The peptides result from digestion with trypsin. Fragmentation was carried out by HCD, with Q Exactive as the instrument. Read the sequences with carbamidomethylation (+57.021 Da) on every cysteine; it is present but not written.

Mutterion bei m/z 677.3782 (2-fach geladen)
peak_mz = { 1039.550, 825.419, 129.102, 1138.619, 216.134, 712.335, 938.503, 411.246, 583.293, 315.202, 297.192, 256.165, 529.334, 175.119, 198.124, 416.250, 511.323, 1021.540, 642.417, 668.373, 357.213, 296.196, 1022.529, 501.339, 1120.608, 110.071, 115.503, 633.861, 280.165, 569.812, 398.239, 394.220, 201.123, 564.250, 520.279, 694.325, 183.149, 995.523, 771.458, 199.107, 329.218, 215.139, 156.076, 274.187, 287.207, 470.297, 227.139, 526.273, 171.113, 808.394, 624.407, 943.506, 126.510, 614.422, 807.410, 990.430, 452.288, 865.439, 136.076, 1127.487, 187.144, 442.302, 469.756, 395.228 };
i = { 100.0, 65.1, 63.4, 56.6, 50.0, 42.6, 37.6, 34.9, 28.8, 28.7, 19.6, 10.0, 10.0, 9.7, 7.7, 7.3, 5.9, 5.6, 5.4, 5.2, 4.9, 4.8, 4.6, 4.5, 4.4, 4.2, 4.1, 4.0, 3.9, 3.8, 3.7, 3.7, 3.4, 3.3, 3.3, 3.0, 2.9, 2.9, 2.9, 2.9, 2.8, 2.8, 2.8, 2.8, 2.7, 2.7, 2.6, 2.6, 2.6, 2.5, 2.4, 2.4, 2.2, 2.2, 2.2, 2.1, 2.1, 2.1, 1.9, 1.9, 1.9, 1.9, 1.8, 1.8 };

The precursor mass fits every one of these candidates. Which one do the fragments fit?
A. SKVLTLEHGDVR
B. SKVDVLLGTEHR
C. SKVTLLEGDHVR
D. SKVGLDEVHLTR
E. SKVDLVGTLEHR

(C)
b and y ions matched: 15 for A, 8 for B, 21 for C, 8 for D and 8 for E.

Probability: 0.99
Explained peaks: 1039.550 (y9), 825.419 (y7), 1138.619 (y10), 216.134 (b2), 712.335 (y6), 938.503 (y8), 411.246 (y3), 583.293 (y5), 315.202 (b3), 297.192 (b3-H2O), 529.334 (b5), 175.119 (y1), 198.124 (b2-H2O), 416.250 (b4), 511.323 (b5-H2O), 1021.540 (y9-H2O), 642.417 (b6), 668.373 (p-H2O(2+)), 1022.529 (y9-NH3), 501.339 (a5), 1120.608 (y10-H2O), 110.071 (imm. H), 633.861 (y11(2+)), 569.812 (y10(2+)), 398.239 (b4-H2O), 394.220 (y3-NH3), 201.123 (int VT), 520.279 (y9(2+)), 694.325 (y6-H2O), 771.458 (b7), 199.107 (b2-NH3), 329.218 (int KVT), 215.139 (int TL), 274.187 (y2), 287.207 (a3), 526.273 (y4), 808.394 (y7-NH3), 624.407 (b6-H2O), 943.506 (b9), 614.422 (a6), 807.410 (y7-H2O), 187.144 (int TL-CO), 442.302 (int KVTL), 469.756 (y8(2+))